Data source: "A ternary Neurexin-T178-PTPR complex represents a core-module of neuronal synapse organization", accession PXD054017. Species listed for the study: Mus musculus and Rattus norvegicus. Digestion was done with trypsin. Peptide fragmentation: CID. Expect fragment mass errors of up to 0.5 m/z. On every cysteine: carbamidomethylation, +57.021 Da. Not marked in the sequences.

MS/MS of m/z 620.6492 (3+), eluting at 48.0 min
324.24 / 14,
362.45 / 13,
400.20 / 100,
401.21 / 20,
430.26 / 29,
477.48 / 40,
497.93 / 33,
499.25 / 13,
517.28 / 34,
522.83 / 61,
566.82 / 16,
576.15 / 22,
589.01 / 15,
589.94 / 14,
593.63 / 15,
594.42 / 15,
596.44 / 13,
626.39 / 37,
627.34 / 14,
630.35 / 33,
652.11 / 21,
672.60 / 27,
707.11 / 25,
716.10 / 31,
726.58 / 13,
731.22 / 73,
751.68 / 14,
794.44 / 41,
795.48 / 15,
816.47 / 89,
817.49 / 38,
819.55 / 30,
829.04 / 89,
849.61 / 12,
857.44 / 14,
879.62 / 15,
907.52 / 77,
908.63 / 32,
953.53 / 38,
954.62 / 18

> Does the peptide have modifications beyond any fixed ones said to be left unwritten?
Negative.

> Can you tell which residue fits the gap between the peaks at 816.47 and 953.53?
The step is 137.06; histidine (H) has residue mass 137.06 and matches it.

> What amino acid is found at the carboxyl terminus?
K = lysine.

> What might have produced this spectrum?
1) ARGDPEPAIHWISPEGK - 99%

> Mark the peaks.
400.20 = b4 | 829.04 = b15++ | 816.47 = y7 | 907.52 = b9 | 731.22 = y13++ | 522.83 = b10++ | 794.44 = b8 | 477.48 = y8++ | 953.53 = y8 | 817.49 = y7 isotope | 626.39 = b6 | 517.28 = y5 | 630.35 = y6 | 908.63 = b9 isotope | 716.10 = b13++ | 430.26 = y4 | 672.60 = b12++ | 707.11 = b13-H2O++ | 401.21 = b4 isotope | 954.62 = y8 isotope | 795.48 = b8 isotope | 857.44 = b16++ | 627.34 = b6 isotope | 362.45 = b7++ | 499.25 = y5-H2O

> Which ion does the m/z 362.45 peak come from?
Assignment for m/z 362.45: b7++, i.e. the first 7 residues (ARGDPEP), charge 2+.

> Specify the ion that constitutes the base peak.
m/z 400.20, ion b4, the first 4 residues (ARGD), charge 1+.

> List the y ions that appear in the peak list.
y4, y5, y6, y7, y8 and y13.